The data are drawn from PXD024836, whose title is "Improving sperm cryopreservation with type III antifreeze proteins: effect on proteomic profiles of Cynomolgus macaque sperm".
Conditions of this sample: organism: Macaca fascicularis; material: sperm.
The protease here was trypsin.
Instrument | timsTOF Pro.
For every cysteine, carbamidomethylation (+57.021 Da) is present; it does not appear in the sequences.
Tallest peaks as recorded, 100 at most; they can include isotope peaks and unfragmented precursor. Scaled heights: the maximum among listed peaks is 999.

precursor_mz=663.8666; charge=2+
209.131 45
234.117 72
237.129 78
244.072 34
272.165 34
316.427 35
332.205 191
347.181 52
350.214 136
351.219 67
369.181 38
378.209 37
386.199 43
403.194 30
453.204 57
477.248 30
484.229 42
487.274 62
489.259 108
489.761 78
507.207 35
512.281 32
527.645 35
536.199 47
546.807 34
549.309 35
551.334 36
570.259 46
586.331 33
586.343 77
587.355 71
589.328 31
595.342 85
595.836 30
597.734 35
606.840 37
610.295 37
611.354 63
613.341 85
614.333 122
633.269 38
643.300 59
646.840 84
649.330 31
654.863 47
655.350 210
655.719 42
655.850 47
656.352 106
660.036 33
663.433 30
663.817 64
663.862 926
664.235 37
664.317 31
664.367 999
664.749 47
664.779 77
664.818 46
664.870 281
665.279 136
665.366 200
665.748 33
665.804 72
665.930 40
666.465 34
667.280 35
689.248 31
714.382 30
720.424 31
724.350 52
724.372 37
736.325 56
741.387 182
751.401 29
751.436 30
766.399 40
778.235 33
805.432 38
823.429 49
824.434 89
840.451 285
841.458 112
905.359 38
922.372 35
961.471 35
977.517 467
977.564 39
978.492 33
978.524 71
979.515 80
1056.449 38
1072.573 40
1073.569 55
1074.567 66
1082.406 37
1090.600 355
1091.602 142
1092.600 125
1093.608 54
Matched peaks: {"664.37": "prec²⁺ isotope", "663.86": "prec²⁺", "977.52": "y8", "1090.60": "y9", "840.45": "y7", "655.35": "prec-NH3²⁺", "332.21": "b3-H2O", "741.39": "y6", "1091.60": "y9 isotope", "350.21": "b3", "1092.60": "y9 2nd isotope", "841.46": "y7 isotope", "489.26": "y8²⁺", "613.34": "y5", "595.34": "y10²⁺", "237.13": "b2", "489.76": "y8²⁺ isotope", "586.34": "b5", "978.52": "y8 isotope", "351.22": "b3 isotope", "1074.57": "y9-NH3 isotope", "487.27": "b4", "1073.57": "y9-NH3", "1093.61": "y9 3rd isotope", "823.43": "y7-NH3", "654.86": "prec-H2O²⁺", "655.85": "prec-NH3²⁺ isotope", "369.18": "y3-NH3", "724.37": "y6-NH3", "549.31": "b9²⁺", "589.33": "b10-NH3²⁺"}
Putative peptide: HVLHVQLNRPN
How sure: 0.99
Other contenders: none in contention
Share of listed intensity explained: 60%
Backbone bonds with an ion: 7 of 10
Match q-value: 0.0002
Peptide ends: one end was not made by the enzyme
Order not fixed by the main ion series: L7-R9, P10-N11